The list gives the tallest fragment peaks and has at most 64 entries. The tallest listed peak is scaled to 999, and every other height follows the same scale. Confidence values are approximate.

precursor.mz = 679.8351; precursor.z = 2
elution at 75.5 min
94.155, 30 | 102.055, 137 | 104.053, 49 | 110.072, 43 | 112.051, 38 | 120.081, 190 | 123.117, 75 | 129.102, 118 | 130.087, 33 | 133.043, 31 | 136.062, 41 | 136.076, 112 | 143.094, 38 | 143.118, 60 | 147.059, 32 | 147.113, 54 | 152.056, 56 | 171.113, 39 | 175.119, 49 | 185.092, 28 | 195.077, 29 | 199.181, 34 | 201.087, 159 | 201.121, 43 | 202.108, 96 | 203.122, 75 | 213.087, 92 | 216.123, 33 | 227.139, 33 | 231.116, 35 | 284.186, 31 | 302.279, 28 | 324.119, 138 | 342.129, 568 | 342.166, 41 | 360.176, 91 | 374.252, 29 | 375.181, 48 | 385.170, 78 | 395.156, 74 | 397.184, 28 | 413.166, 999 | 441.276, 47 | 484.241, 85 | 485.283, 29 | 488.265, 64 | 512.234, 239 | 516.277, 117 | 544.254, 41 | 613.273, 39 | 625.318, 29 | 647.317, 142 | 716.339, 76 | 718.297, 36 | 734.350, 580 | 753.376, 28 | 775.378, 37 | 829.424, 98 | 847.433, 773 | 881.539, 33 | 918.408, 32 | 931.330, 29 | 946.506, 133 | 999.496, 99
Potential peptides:
#1 [-17.0265]-QTEAVLSMRP[+15.9949]ID [0.80]
#2 [-17.0265]-QTEAVLSM[+15.9949]RPID [0.20]
Same sequence; the site is what is uncertain.
Assignments (first sequence): 102.055 [immonium E], 104.053 [immonium M], 143.118 [internal AV-CO], 171.113 [internal AV], 185.092 [a2], 195.077 [b2-H2O], 201.087 [internal EA], 213.087 [b2], 227.139 [internal P[+15.9949]I], 324.119 [b3-H2O], 342.129 [b3], 342.166 [y3-H2O], 360.176 [y3], 375.181 [internal SMR], 385.170 [a4], 395.156 [b4-H2O], 413.166 [b4], 484.241 [a5], 488.265 [internal LSMR], 512.234 [b5], 516.277 [y4], 625.318 [b6], 647.317 [y5], 716.339 [y6-H2O], 734.350 [y6], 829.424 [y7-H2O], 847.433 [y7], 946.506 [y8], 999.496 [b9]

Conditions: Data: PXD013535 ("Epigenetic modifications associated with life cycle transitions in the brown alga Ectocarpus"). The material is from Ectocarpus siliculosus. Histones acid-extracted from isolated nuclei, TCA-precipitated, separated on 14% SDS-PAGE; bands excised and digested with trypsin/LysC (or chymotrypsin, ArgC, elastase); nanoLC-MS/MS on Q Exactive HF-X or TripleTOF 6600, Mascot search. Sample conditions: strain: Ec32; material: histones from isolated nuclei; extract: acid-extracted histones, SDS-PAGE gel band, protease digest. Digested with trypsin. Mass spectrometer: Q Exactive HF-X. Fragmentation method: HCD.